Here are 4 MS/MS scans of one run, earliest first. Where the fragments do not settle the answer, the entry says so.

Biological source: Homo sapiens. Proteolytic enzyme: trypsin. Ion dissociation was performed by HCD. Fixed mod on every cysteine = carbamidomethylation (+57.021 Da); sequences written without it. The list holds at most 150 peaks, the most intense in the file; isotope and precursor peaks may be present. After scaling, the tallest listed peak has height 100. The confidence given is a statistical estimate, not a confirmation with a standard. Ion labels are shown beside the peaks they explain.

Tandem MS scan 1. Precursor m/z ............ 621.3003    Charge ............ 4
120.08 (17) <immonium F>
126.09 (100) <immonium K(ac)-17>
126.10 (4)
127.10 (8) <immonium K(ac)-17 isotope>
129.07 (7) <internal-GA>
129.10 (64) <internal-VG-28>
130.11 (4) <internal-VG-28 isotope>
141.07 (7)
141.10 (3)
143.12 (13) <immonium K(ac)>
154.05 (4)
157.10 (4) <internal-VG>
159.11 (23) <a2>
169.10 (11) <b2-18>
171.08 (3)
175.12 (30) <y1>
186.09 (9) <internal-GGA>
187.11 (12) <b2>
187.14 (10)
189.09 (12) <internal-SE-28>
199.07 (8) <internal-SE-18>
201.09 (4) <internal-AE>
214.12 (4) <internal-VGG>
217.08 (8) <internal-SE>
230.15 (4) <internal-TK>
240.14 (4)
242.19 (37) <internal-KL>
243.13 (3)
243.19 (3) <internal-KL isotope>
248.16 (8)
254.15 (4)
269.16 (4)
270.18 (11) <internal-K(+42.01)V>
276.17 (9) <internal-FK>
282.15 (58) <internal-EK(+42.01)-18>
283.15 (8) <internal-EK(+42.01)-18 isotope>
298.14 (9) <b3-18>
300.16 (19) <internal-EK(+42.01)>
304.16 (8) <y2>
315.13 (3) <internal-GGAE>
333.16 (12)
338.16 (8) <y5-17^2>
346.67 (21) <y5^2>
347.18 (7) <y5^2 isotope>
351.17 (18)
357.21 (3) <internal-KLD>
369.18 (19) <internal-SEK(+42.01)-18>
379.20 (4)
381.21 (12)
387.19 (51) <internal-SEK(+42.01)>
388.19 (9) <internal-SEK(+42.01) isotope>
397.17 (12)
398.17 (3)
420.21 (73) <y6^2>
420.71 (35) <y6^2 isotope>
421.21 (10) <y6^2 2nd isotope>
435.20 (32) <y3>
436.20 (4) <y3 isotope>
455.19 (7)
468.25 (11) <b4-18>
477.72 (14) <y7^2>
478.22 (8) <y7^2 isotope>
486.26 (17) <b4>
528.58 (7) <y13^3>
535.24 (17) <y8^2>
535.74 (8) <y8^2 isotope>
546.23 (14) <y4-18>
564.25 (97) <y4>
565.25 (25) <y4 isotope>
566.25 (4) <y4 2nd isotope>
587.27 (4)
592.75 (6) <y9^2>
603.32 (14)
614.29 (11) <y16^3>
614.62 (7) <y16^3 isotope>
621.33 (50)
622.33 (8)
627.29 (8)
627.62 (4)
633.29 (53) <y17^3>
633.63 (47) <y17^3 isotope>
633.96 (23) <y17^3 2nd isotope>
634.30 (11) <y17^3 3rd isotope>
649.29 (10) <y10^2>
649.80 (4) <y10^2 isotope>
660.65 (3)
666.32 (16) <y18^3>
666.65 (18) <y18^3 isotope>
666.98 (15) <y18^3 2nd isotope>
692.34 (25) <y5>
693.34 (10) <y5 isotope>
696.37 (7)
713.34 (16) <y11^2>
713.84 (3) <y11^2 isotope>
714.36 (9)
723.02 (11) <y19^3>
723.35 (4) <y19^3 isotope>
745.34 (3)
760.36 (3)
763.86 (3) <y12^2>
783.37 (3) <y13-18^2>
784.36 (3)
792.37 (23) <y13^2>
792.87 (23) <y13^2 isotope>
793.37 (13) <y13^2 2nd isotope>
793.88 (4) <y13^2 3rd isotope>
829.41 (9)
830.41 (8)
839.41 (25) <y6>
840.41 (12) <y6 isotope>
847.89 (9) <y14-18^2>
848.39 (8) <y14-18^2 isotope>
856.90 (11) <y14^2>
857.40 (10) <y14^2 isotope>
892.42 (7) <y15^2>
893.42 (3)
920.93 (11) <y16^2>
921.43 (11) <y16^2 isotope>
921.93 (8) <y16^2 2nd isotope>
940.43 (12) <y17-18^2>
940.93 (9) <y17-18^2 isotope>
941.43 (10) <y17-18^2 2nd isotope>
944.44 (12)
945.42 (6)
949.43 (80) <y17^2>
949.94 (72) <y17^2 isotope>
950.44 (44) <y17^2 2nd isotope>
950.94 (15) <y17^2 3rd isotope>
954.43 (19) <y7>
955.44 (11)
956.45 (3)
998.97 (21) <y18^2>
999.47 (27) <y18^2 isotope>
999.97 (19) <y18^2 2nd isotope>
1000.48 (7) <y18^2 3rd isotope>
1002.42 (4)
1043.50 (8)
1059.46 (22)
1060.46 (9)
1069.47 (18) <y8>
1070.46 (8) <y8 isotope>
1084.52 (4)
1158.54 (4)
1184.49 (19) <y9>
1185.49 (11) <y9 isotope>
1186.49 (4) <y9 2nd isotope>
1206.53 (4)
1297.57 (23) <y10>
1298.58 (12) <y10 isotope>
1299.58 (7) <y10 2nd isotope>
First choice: VSEK(+42.01)VGGAEGTKLDDDFKEMER
Certainty: likely
Next best: (+42.01)-VSEKVGGAEGTKLDDDFKEMER (long shot)
The peaks do not settle the modification site.

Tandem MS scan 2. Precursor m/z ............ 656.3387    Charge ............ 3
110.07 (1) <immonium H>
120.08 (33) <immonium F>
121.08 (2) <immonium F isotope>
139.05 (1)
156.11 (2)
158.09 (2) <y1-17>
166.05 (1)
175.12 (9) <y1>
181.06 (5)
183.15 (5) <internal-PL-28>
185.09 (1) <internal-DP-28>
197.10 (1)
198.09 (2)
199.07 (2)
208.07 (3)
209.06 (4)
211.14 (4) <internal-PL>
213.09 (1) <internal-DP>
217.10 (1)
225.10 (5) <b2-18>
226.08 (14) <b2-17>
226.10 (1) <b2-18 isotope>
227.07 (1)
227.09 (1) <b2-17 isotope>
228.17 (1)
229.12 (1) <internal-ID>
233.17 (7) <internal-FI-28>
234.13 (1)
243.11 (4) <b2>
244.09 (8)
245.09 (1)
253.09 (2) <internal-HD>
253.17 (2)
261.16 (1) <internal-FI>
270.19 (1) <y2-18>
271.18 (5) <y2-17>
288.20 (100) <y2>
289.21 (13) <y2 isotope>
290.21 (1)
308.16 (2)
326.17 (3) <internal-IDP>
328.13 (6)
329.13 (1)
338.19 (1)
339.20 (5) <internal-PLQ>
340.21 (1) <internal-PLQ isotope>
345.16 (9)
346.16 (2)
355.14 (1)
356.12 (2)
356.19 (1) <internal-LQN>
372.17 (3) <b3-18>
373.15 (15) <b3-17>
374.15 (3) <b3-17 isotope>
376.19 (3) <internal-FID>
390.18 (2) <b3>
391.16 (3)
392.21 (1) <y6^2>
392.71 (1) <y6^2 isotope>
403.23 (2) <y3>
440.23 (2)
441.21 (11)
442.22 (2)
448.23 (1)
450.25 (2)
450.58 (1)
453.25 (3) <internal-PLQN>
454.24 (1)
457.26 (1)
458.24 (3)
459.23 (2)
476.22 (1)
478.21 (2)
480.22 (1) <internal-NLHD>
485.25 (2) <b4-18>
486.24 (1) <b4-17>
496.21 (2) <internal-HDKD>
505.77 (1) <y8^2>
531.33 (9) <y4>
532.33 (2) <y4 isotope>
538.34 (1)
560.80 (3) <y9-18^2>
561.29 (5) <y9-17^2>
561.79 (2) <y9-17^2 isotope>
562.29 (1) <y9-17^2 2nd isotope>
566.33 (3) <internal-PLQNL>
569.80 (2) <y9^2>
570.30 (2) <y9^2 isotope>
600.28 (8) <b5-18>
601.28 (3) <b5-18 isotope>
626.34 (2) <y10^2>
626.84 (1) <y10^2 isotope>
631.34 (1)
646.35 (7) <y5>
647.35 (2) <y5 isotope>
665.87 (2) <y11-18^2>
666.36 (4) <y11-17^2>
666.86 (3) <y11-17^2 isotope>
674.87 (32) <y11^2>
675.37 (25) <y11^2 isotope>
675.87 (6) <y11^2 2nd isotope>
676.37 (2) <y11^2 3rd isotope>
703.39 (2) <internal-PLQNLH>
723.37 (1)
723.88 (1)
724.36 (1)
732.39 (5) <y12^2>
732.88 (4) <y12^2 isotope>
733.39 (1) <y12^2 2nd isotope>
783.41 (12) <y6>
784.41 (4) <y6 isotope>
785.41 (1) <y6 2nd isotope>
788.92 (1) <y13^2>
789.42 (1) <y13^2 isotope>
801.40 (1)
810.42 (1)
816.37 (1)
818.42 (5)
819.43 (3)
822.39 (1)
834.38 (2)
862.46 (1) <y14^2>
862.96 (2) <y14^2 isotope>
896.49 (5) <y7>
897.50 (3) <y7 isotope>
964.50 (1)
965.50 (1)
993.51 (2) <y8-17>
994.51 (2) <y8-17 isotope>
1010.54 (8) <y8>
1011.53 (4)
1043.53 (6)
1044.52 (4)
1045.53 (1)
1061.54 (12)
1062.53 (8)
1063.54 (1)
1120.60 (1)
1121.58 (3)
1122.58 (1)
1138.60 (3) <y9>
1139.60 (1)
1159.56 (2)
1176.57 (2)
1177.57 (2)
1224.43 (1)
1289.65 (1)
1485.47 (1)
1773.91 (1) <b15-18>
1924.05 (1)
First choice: QNFIDPLQNLHDKDLR at M+1
Certainty: likely
Next best: Q(+0.98)NFIDPLQNLHDKDLR (long shot)

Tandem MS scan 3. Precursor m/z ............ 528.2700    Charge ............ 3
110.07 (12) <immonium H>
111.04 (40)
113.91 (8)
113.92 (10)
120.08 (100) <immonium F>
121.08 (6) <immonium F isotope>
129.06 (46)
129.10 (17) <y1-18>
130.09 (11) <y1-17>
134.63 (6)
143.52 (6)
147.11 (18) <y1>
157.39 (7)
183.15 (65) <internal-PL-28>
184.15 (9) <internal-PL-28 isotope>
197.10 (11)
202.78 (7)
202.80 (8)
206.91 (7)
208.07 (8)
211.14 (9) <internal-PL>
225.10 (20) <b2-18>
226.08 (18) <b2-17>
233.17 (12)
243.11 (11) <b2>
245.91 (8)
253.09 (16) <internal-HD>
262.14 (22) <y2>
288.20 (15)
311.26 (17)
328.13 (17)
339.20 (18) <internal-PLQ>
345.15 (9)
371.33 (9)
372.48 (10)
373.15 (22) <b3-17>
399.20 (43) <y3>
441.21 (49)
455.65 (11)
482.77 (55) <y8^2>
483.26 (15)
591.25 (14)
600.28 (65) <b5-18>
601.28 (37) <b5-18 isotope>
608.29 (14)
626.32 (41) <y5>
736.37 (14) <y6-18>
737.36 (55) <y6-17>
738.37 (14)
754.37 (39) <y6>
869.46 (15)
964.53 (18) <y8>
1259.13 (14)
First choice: QNFIDPLQNLHDK at M+1
Certainty: very likely
Next best: none in contention

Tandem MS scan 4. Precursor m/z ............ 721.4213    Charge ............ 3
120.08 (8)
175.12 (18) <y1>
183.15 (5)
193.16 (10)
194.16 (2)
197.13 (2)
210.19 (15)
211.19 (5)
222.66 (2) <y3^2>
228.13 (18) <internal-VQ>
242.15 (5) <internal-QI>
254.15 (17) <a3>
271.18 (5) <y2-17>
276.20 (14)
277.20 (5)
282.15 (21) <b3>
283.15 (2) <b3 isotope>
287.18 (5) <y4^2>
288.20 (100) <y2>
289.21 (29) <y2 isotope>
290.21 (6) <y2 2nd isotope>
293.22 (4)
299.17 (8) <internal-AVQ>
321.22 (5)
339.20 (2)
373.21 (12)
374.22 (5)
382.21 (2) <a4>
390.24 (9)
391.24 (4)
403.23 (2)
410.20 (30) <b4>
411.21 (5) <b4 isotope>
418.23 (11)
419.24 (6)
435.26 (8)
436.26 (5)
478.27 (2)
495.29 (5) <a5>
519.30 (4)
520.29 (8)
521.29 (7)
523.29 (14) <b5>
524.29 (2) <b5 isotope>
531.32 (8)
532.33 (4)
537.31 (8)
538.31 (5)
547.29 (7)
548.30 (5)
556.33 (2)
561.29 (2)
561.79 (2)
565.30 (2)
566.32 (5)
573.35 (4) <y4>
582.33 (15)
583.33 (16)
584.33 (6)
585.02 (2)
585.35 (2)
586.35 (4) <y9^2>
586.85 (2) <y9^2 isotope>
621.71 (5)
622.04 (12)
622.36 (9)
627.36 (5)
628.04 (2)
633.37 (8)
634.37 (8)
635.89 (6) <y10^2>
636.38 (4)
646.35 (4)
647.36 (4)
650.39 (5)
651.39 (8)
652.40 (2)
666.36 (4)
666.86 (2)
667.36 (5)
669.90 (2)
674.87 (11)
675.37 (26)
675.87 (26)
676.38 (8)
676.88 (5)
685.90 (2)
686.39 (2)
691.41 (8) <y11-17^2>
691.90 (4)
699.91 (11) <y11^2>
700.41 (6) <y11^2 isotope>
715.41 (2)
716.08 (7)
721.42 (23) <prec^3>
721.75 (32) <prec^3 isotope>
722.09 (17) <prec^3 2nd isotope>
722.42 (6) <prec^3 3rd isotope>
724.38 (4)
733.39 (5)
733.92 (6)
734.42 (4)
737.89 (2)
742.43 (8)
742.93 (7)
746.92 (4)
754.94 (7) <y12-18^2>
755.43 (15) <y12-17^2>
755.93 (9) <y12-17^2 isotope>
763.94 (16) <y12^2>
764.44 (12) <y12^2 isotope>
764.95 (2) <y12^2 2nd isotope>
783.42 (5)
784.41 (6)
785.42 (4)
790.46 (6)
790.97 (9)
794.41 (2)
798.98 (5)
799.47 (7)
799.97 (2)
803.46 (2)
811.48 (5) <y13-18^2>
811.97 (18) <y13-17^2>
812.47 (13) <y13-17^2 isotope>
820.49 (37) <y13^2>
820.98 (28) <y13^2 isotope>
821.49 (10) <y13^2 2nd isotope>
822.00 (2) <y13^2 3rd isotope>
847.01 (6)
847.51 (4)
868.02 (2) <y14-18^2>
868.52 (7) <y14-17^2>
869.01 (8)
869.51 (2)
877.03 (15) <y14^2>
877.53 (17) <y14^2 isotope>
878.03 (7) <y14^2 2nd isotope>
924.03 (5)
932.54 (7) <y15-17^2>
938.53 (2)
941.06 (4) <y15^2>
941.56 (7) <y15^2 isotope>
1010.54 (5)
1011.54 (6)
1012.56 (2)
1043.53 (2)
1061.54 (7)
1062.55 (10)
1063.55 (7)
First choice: (-17.03)-QAVQILQQVTVRLEERIR
Certainty: near certain
Next best: none in contention